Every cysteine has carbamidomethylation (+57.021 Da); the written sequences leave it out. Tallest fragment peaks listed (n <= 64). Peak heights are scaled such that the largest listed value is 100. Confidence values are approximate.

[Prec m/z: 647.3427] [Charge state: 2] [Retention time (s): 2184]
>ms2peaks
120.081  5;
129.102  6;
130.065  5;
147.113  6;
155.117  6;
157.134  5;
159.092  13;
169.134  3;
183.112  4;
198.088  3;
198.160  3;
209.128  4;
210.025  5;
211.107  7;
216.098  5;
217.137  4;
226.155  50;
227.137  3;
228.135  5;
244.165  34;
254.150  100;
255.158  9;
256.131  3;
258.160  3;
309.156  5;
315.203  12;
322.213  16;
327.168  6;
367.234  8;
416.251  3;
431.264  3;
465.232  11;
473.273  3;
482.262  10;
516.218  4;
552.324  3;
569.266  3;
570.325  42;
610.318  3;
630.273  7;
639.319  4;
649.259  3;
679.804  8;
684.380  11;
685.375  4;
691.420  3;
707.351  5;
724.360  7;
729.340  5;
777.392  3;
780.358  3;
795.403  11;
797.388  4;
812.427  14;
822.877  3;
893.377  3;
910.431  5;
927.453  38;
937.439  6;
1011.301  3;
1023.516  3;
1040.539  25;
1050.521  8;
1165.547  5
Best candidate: (+26.02)-LNIDQNPGTAPK
Estimated confidence: highly likely, 85%
Not ruled out: anything else (less likely, 15%)
Modifications: an acetaldehyde adduct on the N-terminus
Theoretical neutral mass: 1292.6725 Da
Mass error: -1.2 ppm
Cleavages seen: 10 of 11
From protein: Thioredoxin 1 (trxA, P0AA27)
Position in protein: 59-70
Precursor neutral mass: 1292.671 Da
Assignments:
mz,ion
254.15,b(2)
226.16,a(2)
570.33,y(6)
927.45,y(9)
244.17,y(2)
1040.54,y(10)
812.43,y(8)
315.20,y(3)
465.23,b(4)-NH3
795.40,y(8)-NH3
482.26,b(4)
367.23,b(3)
1050.52,b(10)
724.36,b(6)
129.10,y(1)-H2O
147.11,y(1)
327.17,int PGTA
910.43,y(9)-NH3
228.14,int NI
416.25,y(4)
610.32,b(5)
227.14,y(2)-NH3
1023.52,y(10)-NH3
256.13,int PGT
473.27,y(5)

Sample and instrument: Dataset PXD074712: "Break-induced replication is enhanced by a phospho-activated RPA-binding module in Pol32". The study's record names Escherichia coli and Saccharomyces cerevisiae. Experimental condition: material: recombinant Trx-Pol32 RBM (aa 248-264) fusion protein expressed in E. coli; treatment: in vitro kinase reaction with TAP-tagged Cka2. The peptides result from digestion with trypsin. Instrument: Orbitrap Exploris 480 (fragmentation by HCD).